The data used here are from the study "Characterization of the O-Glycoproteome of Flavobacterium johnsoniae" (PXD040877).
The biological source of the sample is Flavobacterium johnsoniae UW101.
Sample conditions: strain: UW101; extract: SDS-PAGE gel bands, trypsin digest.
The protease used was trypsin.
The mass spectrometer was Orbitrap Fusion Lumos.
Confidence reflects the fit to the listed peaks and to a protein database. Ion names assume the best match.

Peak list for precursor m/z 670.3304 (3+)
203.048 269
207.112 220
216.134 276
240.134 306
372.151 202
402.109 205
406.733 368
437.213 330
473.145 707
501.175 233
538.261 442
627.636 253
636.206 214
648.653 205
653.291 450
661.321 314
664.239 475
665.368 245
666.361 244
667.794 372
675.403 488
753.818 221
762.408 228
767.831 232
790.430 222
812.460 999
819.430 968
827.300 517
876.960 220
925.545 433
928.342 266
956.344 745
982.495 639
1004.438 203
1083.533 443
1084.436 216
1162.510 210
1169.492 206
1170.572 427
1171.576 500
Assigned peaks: y6 (675.40), y7 (812.46), y7++ (406.73), y8 (925.55), y13++ (790.43), b5 (501.18), b6 (664.24), b7 (827.30), b8 (956.34), b9 (1084.44), b11++ (667.79), b13++ (767.83)
Putative IDs:
#1 M(ox)E(-h2o)GNAYYEKIHAELSKK (highly likely)
Modifications: oxidation on M1 and dehydration on E2
Elemental formula: C89H137N23O28S
Calculated mass: 2007.9724 Da
Share of listed intensity explained: 36%
Cleavages seen: 9 of 16
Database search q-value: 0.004
Protein's organism: Flavobacterium johnsoniae
Neutral mass: 2007.969 Da
Order taken from the database: M1-N4, A12-E13, L14-K17